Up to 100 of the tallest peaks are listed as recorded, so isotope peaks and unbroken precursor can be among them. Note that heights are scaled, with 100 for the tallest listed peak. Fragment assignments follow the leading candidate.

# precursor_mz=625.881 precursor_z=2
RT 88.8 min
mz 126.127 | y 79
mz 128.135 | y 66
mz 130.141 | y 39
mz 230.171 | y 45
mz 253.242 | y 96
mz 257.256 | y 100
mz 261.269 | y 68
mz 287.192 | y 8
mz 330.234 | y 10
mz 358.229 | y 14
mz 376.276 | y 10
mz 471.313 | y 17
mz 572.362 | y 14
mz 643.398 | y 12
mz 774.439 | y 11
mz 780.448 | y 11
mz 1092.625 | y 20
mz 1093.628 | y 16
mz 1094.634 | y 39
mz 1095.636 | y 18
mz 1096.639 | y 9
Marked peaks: 376.28 y_1 +K(+229.16), 780.45 y_5, 287.19 b_1 +(+229.16)-G, 358.23 b_2 +A, 471.31 b_3 +I, 572.36 b_4 +T, 643.40 b_5 +A, 774.44 b_6 +M, 330.23 a_2, 230.17 intact tag, 126.13 reporter ion, 128.14 reporter ion, 130.14 reporter ion
Suggested sequence: (+229.16)-GAITAMTK(+229.16) - confident, 99%
Elemental formula: C49[13C]8H101N11[15N]2O15S
Monoisotopic mass: 1249.7470 Da
Matched intensity: 48%
Bonds covered: 7 of 7
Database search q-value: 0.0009
Neutral mass: 1249.747 Da

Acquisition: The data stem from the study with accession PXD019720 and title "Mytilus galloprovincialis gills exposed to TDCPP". Organism of origin: Mytilus galloprovincialis. Mediterranean mussels were exposed for 7 and 28 days to seawater (control), an acetone solvent control, or 10 µg/L of the flame retardant TDCPP, and their gill proteomes were compared. Gill protein pools from the six treatments were labelled with TMT 6-plex, with one pool per treatment in each of three multiplexed experiments. Each experiment was split into eight high-pH reversed-phase fractions. Sample details: run type: fraction series; material: gills; mixed conditions: control, solvent control (acetone) and TDCPP 10 µg/L at 7 and 28 days; extract: high pH reversed-phase peptide fraction; fraction: fraction 7. The proteins underwent trypsin digestion. Acquired on LTQ Orbitrap Elite.